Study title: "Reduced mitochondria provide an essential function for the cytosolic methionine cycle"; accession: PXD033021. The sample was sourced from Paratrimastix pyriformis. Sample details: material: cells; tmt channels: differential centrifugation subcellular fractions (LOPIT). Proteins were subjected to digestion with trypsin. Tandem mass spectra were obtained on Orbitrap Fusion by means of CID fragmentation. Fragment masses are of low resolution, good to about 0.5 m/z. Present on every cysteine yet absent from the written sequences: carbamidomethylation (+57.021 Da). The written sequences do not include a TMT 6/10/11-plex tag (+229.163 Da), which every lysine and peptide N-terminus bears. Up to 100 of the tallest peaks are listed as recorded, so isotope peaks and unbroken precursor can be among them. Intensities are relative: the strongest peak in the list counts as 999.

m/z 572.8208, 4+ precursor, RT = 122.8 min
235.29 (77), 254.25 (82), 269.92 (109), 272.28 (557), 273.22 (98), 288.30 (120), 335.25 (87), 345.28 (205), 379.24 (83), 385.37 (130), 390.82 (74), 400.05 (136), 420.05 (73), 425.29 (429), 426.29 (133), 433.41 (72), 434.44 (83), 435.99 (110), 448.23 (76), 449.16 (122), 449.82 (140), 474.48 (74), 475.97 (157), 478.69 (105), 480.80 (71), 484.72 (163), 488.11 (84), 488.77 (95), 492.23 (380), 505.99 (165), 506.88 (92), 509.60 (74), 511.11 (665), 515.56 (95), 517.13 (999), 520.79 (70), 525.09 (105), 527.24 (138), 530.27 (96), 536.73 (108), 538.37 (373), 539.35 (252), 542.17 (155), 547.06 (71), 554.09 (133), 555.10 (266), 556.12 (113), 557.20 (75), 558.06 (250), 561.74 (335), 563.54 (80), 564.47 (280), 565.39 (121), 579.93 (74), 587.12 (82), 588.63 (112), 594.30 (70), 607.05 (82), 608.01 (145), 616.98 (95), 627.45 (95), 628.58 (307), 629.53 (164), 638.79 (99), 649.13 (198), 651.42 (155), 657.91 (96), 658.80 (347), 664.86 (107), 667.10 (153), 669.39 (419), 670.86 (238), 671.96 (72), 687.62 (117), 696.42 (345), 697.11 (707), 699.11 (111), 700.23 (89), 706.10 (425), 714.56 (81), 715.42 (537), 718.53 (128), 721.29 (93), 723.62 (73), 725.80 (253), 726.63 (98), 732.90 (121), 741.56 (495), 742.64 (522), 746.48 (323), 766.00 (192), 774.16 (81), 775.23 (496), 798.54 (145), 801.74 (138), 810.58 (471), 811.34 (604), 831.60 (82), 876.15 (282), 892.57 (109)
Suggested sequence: N(deam)GLLLPHTVTDVEMLHLR (prob. 98%)
Modifications: deamidation on N1
Chemical formula: C99[13C]4H171N26[15N]O29S
Calculated monoisotopic mass: 2287.2561 Da
Precursor error: -0.9 ppm
Bond coverage: 10 of 17
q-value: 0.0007
Protein: Eukaryotic translation initiation factor 6 (EIF6, A0ABQ8UQ46)
Species: Paratrimastix pyriformis
Stretches of unproven order: G2-L5, P6-T8, T10-D11, L17-R18
Fragment annotation: 288.30 [y2], 425.29 [y3], 538.37 [y4], 669.39 [y5], 798.54 [y6], 607.05 [y10²⁺], 345.28 [b1], 741.56 [b5], 588.63 [b9²⁺], 696.42 [b11²⁺], 810.58 [b13²⁺], 876.15 [b14²⁺], 651.42 [y5-H2O], 723.62 [b5-H2O], 426.29 [y3 M+1]